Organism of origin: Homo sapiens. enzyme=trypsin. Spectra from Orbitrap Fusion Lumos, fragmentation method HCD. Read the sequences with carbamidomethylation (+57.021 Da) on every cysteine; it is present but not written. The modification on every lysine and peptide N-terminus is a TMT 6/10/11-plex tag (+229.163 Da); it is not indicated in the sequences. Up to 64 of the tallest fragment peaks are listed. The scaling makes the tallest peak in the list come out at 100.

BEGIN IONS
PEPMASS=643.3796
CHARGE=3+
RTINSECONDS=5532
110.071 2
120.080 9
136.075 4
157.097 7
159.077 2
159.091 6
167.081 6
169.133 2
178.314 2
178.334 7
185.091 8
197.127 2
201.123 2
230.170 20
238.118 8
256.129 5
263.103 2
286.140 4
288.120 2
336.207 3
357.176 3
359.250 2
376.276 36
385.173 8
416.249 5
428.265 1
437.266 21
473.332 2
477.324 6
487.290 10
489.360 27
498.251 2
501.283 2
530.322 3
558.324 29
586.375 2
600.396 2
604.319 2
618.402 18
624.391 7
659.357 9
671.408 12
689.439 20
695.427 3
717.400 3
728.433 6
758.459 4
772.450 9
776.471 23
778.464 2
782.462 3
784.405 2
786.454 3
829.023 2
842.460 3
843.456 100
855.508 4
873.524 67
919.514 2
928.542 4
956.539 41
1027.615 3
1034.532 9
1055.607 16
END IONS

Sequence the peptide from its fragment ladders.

The precursor appears at m/z 643.3796 with charge 3+; its neutral mass is 1927.117 Da.

y series, C-terminal residue first, counted from water plus a proton (19.018):
y1 376.276: +357.258 = K(+229.16)
y2 489.360: +113.084 = L/I
y3 618.402: +129.042 = E
y4 689.439: +71.037 = A
y5 776.471: +87.032 = S
y6 873.524: +97.053 = P
Beyond the last y ion, up to the whole peptide (MH+): 1054.60 = a gap of unknown composition

The b ions, taken from the N-terminus, build up from a proton (1.007):
b1 416.249: +415.242 = W with the terminal +229.16
b2 487.290: +71.041 = A
b3 558.324: +71.034 = A
b4 671.408: +113.084 = L/I
b5 728.433: +57.025 = G
b6 843.456: +115.023 = D
b7 956.539: +113.083 = L/I
b8 1055.607: +99.068 = V

With a calculated mass of 1927.118 Da, WAALGDLVPSAELK is the matched peptide. The ladders do not distinguish L from I.

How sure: near certain, 99%
Peak assignments: 157.097 internal-PS-CO; 159.077 internal-SA; 159.091 imm. W; 167.081 internal-PS-H2O; 169.133 internal-VP-CO; 185.091 internal-PS; 197.127 internal-VP; 230.170 cleaved tag; 238.118 internal-PSA-H2O; 256.129 internal-PSA; 286.140 internal-LGD; 288.120 internal-SAE; 357.176 internal-ALGD; 359.250 y1-NH3; 376.276 y1; 385.173 internal-PSAE; 416.249 b1; 428.265 y6-H2O^2+; 437.266 y6^2+; 487.290 b2; 489.360 y2; 558.324 b3; 600.396 y3-H2O; 618.402 y3; 671.408 b4; 689.439 y4; 728.433 b5; 758.459 y5-H2O; 776.471 y5; 843.456 b6; 855.508 y6-H2O; 873.524 y6; 928.542 a7; 956.539 b7; 1027.615 a8; 1055.607 b8